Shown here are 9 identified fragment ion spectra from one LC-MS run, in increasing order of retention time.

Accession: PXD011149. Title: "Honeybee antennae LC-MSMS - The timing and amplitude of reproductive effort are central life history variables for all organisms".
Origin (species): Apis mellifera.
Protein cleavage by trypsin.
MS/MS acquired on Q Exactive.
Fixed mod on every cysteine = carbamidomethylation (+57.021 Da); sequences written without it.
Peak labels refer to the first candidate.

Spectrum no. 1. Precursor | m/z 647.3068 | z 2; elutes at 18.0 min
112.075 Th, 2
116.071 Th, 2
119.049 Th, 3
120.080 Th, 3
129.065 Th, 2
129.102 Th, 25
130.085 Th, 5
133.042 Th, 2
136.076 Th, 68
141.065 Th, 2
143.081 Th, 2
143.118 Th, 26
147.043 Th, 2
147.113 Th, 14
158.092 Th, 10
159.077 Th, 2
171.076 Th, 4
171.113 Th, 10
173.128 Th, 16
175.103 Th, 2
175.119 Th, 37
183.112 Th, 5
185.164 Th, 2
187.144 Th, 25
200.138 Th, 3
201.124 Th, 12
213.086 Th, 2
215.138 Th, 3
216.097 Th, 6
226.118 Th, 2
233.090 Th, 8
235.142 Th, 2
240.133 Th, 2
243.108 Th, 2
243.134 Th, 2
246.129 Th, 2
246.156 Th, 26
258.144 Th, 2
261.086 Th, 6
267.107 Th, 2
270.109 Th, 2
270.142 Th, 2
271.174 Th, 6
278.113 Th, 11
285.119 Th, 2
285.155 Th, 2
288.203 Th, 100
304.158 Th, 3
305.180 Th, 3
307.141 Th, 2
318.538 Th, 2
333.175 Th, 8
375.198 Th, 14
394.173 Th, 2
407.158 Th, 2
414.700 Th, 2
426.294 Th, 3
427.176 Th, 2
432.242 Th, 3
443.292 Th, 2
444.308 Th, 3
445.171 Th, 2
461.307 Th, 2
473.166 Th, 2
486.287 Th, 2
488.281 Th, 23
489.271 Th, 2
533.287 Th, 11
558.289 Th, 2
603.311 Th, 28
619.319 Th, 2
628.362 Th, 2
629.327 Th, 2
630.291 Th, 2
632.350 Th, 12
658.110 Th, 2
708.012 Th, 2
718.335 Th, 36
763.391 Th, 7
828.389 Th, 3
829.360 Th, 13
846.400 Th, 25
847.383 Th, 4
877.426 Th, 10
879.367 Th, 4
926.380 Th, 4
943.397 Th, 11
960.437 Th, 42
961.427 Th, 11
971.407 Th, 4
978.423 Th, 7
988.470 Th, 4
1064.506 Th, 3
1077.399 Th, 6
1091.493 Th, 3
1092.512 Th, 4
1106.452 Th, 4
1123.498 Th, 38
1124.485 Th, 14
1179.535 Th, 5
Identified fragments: y1 at 175.119, y2 at 246.156, y3 at 375.198, y4 at 488.281, y5 at 603.311, y6 at 718.335, y7 at 846.400, y8 at 960.437, y9 at 1123.498, b2 at 171.113, y1-NH3 at 158.092, y7-H2O at 828.389, y7-H2O++ at 414.700, a2 at 143.118, internal-IE-CO at 215.138, internal-NQ at 243.108, internal-IE at 243.134, internal-YN at 278.113, immonium Y at 136.076
Suggested sequence: AVYNQDDIEAR, 99%
Theoretical neutral mass: 1292.5997 Da
Share of listed intensity explained: 46%

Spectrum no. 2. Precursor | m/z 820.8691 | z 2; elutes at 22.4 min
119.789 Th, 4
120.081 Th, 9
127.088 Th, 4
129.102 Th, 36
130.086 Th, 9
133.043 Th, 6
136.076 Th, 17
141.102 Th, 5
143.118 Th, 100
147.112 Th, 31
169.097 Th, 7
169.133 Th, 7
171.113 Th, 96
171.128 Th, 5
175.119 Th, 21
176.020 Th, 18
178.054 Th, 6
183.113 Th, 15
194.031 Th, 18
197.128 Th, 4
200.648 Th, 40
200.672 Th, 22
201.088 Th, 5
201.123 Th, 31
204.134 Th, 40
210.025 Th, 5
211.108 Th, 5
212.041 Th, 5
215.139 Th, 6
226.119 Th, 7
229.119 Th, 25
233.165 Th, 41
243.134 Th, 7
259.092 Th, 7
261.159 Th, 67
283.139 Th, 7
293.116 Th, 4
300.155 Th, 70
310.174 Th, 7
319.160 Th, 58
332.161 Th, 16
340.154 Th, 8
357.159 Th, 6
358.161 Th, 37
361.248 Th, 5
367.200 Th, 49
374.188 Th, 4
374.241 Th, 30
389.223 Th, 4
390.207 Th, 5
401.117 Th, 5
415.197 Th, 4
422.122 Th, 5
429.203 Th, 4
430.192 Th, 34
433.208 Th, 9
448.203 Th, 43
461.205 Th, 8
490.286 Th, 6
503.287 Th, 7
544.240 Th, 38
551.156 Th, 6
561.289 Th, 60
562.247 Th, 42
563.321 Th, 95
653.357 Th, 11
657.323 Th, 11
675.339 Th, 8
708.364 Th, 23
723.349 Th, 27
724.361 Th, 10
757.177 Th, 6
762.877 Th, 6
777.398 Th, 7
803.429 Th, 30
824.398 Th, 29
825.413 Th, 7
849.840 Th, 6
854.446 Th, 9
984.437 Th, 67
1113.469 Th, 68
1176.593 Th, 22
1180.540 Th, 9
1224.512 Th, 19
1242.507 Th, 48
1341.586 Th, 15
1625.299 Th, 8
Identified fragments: y1 at 147.112, y2 at 310.174, y3 at 367.200, y5 at 563.321, y6 at 723.349, y7 at 824.398, y8 at 984.437, y9 at 1113.469, y10 at 1242.507, y11 at 1341.586, b2 at 171.113, b3 at 300.155, y1-H2O at 129.102, y1-NH3 at 130.086, y10-H2O at 1224.512, a2 at 143.118, internal-PV-CO at 169.133, internal-PV at 197.128, internal-VE-CO at 201.123, internal-VE-H2O at 211.108, internal-VE at 229.119, internal-EE at 259.092, internal-CPV at 357.159, internal-EVE at 358.161, internal-ECTC at 551.156, immonium C(cam) at 133.043, immonium Y at 136.076
Suggested sequence: AVEVEECTCPVGYK, 99%
Theoretical neutral mass: 1639.7222 Da
Share of listed intensity explained: 49%
Organism: Apis mellifera

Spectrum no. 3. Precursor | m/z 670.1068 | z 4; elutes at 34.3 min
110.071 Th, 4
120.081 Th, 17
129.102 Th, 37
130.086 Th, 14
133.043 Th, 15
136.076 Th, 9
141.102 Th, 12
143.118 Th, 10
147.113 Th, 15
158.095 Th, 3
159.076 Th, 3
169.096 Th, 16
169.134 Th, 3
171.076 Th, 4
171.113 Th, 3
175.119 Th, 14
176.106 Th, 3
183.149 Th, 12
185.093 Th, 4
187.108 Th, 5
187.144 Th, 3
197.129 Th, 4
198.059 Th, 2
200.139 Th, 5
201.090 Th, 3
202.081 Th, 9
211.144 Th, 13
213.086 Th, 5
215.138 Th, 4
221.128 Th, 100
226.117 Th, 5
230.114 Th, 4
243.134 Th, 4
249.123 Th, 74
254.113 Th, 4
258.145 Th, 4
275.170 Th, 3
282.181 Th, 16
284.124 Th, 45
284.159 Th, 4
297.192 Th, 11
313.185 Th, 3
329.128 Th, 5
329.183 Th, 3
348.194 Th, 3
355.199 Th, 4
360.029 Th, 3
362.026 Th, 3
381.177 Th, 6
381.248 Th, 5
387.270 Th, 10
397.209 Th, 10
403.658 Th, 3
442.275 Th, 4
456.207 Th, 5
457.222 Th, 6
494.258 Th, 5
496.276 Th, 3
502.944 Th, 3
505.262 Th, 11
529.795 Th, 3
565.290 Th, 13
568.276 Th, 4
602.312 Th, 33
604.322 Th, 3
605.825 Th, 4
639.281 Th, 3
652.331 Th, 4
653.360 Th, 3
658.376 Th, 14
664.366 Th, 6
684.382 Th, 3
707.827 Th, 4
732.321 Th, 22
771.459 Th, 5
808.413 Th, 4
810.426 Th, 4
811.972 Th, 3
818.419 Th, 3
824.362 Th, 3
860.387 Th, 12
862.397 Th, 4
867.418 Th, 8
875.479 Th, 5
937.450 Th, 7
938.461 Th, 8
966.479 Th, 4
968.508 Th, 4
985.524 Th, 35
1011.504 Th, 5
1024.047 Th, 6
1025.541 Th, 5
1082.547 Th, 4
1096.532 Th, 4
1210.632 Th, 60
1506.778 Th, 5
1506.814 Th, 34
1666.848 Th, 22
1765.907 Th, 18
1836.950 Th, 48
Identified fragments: y1 at 147.113, y4 at 505.262, y5 at 602.312, y9 at 985.524, y9+++ at 329.183, y11 at 1210.632, y11++ at 605.825, y14 at 1506.814, y14+++ at 502.944, y15 at 1666.848, y16 at 1765.907, y17 at 1836.950, y19++ at 1024.047, y23+++ at 810.426, b2 at 249.123, b3 at 348.194, y1-H2O at 129.102, y1-NH3 at 130.086, y2-H2O at 258.145, y9-NH3 at 968.508, a2 at 221.128, internal-PA-CO at 141.102, internal-AV-CO at 143.118, internal-AS at 159.076, internal-PA at 169.096, internal-VP-CO at 169.134, internal-AV at 171.113, internal-PI-CO at 183.149, internal-DP-CO at 185.093, internal-VP at 197.129, internal-AK at 200.139, internal-PI at 211.144, internal-DP at 213.086, internal-PQ at 226.117, internal-TQ at 230.114, internal-PIA at 282.181, internal-PAD at 284.124, internal-PAK at 297.192, internal-SKP at 313.185, internal-CPA at 329.128, internal-PADP at 381.177, internal-PIAV at 381.248, internal-ADPI at 397.209, internal-PTQE at 456.207, internal-CPAK at 457.222, internal-PADPI at 494.258, internal-PADPIA at 565.290, immonium F at 120.081, immonium C(cam) at 133.043
Suggested sequence: TFVPADPIAVCPAKPQPASKPTQEK, 99%
Theoretical neutral mass: 2676.3945 Da
Share of listed intensity explained: 75%
Organism: Apis mellifera

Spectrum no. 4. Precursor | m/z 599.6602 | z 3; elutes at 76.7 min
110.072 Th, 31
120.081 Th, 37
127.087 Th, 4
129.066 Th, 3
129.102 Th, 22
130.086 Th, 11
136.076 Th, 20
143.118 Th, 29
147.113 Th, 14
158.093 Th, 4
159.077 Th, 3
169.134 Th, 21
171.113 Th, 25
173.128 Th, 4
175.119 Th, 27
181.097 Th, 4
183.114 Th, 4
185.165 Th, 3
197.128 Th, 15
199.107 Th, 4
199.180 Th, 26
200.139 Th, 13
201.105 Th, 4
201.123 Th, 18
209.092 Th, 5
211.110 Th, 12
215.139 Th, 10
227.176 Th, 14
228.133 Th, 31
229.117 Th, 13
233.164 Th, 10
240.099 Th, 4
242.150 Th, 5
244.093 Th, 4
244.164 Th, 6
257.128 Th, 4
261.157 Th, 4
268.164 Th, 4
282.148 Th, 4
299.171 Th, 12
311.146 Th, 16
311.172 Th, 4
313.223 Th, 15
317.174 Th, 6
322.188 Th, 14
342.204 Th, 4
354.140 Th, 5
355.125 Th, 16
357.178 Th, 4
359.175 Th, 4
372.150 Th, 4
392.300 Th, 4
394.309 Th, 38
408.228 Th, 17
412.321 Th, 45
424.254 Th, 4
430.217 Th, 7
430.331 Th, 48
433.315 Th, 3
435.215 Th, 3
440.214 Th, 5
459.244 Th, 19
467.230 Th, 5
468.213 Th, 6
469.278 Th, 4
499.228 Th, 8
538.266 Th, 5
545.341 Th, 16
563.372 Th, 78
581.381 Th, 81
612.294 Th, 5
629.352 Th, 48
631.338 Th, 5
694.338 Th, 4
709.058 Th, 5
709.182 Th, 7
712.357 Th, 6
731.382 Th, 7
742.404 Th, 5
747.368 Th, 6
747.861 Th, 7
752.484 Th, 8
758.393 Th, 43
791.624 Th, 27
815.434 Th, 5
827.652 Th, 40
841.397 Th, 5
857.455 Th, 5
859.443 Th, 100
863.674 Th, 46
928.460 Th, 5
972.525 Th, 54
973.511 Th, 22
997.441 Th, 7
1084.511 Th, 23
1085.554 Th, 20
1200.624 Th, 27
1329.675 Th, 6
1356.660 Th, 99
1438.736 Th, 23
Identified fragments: y1 at 175.119, y2 at 322.188, y3 at 459.244, y5 at 629.352, y6 at 758.393, y7 at 859.443, y7++ at 430.217, y8 at 972.525, y10 at 1200.624, b2 at 171.113, b3 at 228.133, b5 at 469.278, b7 at 712.357, y1-NH3 at 158.093, y12-H2O at 1438.736, b7-H2O at 694.338, a2 at 143.118, a3 at 200.139, internal-GIQ at 299.171, internal-DIL at 342.204, internal-QDI at 357.178, internal-QQD at 372.150, immonium H at 110.072, immonium F at 120.081
Suggested sequence: LGGIQQDILTEGLHFR, 99%
Theoretical neutral mass: 1795.9581 Da
Share of listed intensity explained: 35%
Organism: Apis mellifera

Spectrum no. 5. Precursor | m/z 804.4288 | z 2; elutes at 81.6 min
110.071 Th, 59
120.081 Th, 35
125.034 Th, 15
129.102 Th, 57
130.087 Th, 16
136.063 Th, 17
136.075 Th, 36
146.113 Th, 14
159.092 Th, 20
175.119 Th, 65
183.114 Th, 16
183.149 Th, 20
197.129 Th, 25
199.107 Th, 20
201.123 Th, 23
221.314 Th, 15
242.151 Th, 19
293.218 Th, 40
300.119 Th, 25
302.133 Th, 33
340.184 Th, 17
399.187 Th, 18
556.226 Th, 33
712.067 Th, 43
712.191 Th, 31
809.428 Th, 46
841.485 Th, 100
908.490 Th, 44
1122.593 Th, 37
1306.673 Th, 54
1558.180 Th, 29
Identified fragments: y1 at 175.119, y6 at 809.428, y7 at 908.490, y9 at 1122.593, y11 at 1306.673, b2 at 201.123, b2-H2O at 183.114, internal-PSD at 300.119, internal-SDV at 302.133, internal-PSDV at 399.187, immonium F at 120.081, immonium W at 159.092
Suggested sequence: ISTPSDVVTFWTVR, 90%
Theoretical neutral mass: 1606.8355 Da
Share of listed intensity explained: 41%
Organism: Apis mellifera

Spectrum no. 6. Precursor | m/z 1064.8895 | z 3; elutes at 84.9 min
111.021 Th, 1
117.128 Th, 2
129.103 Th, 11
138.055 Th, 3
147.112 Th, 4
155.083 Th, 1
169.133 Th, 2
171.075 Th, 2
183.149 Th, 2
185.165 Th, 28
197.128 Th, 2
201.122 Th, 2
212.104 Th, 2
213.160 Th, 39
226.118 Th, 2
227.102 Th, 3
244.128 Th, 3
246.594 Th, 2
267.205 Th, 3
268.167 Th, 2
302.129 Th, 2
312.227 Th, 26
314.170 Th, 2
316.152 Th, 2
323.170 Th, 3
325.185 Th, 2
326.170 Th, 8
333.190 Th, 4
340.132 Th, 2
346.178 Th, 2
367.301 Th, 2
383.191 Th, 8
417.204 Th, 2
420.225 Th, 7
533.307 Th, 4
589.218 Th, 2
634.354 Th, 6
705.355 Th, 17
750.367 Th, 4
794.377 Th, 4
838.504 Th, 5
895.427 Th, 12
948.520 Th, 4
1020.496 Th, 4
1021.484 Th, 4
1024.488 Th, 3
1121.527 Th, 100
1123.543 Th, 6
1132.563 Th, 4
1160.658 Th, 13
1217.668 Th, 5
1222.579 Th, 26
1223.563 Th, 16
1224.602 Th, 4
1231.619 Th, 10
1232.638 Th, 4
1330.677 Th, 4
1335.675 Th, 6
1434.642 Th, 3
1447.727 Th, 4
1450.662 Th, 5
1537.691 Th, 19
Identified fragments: y1 at 147.112, y2 at 333.190, y3 at 420.225, y4 at 533.307, y5 at 634.354, y6 at 794.377, y7 at 895.427, y8 at 1024.488, y9 at 1121.527, y10 at 1222.579, y11 at 1335.675, y12 at 1450.662, y13 at 1537.691, b2 at 213.160, b3 at 312.227, b8 at 838.504, b11 at 1160.658, b12 at 1217.668, b25++ at 1330.677, y1-H2O at 129.103, a2 at 185.165, internal-GP at 155.083, internal-IS at 201.122, internal-PQ at 226.118, internal-PE at 227.102, internal-DK at 244.128, internal-VVD at 314.170, internal-DIS at 316.152, internal-PPQ at 323.170, internal-PLD at 326.170, internal-GPLD at 383.191
Suggested sequence: VLVVDKPSPPQGPLDISDITPETCTLSWK, 99%
Theoretical neutral mass: 3191.6424 Da
Share of listed intensity explained: 75%
Organism: Apis mellifera

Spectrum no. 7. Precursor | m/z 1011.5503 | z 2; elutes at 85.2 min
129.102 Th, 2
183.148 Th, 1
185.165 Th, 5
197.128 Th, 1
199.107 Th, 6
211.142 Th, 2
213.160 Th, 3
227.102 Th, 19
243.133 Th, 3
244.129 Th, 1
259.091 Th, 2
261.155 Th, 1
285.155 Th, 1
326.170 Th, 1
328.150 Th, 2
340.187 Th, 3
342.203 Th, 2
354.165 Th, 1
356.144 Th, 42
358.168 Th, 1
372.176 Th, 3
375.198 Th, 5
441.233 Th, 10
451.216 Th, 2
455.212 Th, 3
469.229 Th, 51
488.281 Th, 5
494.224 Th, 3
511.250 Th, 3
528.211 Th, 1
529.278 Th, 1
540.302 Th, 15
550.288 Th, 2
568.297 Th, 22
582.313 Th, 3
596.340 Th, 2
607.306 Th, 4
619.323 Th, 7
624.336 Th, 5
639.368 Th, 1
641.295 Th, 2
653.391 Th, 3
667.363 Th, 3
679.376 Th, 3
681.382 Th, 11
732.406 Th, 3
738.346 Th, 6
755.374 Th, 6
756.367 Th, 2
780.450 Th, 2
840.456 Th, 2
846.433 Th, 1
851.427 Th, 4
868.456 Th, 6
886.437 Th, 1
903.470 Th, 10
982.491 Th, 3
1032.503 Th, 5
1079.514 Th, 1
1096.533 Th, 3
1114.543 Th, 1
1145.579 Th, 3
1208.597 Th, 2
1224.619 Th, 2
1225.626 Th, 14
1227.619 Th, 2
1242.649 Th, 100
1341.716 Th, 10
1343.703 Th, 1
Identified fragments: y2 at 261.155, y3 at 375.198, y4 at 488.281, y5 at 619.323, y6 at 732.406, y8 at 903.470, y9 at 1032.503, y11 at 1242.649, y12 at 1341.716, b2 at 213.160, b5 at 568.297, b6 at 681.382, b7 at 780.450, y1-H2O at 129.102, y2-NH3 at 244.129, y3-NH3 at 358.168, y8-NH3 at 886.437, y11-NH3 at 1225.626, b5-H2O at 550.288, a2 at 185.165, a5 at 540.302, a6 at 653.391, internal-PL-CO at 183.148, internal-VP at 197.128, internal-PE-CO at 199.107, internal-PL at 211.142, internal-PE at 227.102, internal-EL at 243.133, internal-EE at 259.091, internal-GNL at 285.155, internal-VPE at 326.170, internal-PLE at 340.187, internal-ELV at 342.203, internal-EEL-H2O at 354.165, internal-PEE at 356.144, internal-EEL at 372.176, internal-VPEE at 455.212, internal-PEEL at 469.229, internal-PLEGN at 511.250, internal-PLEGNL at 624.336
Suggested sequence: IVPEELVPLEGNLMINNK, 99%
Theoretical neutral mass: 2021.0867 Da
Share of listed intensity explained: 82%
Organism: Apis mellifera

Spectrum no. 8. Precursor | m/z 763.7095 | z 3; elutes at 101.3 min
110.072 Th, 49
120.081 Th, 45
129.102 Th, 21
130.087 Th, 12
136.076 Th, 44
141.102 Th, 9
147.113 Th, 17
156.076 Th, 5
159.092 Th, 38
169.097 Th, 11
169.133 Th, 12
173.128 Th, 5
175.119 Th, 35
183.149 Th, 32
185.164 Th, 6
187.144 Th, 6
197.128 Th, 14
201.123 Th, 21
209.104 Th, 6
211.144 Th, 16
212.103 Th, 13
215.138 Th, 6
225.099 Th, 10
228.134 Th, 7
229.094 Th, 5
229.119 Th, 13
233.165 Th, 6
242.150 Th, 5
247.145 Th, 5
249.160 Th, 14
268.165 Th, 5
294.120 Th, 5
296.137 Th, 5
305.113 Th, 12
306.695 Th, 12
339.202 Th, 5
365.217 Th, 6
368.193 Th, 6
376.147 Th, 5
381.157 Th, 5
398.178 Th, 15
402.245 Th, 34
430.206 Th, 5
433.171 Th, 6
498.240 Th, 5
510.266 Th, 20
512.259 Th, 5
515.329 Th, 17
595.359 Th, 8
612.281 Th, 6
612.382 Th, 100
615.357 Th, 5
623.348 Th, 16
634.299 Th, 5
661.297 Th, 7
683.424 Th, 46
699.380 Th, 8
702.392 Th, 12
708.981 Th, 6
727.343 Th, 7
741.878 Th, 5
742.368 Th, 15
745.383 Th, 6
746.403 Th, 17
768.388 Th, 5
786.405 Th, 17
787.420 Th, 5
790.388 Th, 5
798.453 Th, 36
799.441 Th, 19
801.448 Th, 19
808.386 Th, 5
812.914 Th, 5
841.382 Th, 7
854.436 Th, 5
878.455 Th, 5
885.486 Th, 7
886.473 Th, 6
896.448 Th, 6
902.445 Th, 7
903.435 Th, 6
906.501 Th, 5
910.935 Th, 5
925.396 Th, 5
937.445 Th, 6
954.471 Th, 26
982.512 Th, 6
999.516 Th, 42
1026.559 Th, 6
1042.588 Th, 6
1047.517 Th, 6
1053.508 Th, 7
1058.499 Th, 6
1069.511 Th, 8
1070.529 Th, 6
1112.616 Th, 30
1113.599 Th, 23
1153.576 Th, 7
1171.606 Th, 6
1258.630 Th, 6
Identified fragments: y1 at 147.113, y4 at 498.240, y5 at 661.297, y7 at 902.445, y10 at 1171.606, y11 at 1258.630, b2 at 212.103, b3 at 398.178, b16++ at 896.448, y1-H2O at 129.102, y1-NH3 at 130.087, b3-NH3 at 381.157, b14-H2O++ at 741.878, b14-NH3++ at 742.368, immonium H at 110.072, immonium Y at 136.076, immonium W at 159.092
Suggested sequence: NPWPNVDAHSGVLLQYYGMK, 90%
Theoretical neutral mass: 2288.1048 Da
Share of listed intensity explained: 21%
Organism: Apis mellifera

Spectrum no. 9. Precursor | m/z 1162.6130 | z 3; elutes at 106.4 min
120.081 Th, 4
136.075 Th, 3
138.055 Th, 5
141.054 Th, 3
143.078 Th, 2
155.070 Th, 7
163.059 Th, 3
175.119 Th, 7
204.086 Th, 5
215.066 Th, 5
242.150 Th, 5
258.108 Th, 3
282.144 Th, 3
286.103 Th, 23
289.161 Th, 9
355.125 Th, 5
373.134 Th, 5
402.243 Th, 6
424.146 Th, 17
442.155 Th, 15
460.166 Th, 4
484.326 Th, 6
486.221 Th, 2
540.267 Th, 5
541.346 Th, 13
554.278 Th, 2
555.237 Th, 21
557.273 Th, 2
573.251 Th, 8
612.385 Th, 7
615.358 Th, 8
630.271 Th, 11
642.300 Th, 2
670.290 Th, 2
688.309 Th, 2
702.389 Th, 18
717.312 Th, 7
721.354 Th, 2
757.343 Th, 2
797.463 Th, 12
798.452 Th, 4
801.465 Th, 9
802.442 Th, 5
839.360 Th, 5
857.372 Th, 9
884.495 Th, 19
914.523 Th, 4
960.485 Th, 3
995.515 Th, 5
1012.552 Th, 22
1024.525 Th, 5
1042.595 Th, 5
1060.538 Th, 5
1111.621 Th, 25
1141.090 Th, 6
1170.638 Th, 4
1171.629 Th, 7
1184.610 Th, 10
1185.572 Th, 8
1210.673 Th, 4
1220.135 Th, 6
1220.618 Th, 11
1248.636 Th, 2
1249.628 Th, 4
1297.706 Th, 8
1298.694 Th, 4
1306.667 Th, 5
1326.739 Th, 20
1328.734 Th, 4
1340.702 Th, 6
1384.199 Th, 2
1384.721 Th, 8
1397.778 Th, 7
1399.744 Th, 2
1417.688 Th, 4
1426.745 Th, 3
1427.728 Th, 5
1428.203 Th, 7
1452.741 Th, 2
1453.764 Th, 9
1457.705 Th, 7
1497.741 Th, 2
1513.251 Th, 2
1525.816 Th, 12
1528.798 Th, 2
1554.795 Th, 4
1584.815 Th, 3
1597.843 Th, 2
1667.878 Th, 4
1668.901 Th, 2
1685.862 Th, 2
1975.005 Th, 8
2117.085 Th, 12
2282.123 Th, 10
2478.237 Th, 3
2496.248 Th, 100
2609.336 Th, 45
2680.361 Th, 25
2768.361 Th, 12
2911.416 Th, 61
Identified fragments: y1 at 175.119, y4 at 484.326, y5 at 541.346, y6 at 612.385, y8 at 797.463, y9 at 884.495, y10 at 1012.552, y11 at 1111.621, y12 at 1210.673, y13 at 1297.706, y14 at 1426.745, y16 at 1584.815, y17 at 1685.862, b2 at 242.150, y10-NH3 at 995.515, y17-H2O at 1667.878, y27-H2O++ at 1399.744, b5-NH3 at 540.267, immonium F at 120.081
Suggested sequence: IQLSDLQNFLSEIPTTTGTESVVQSGQAGPVIR, 90%
Theoretical neutral mass: 3484.8049 Da
Share of listed intensity explained: 18%
Organism: Apis mellifera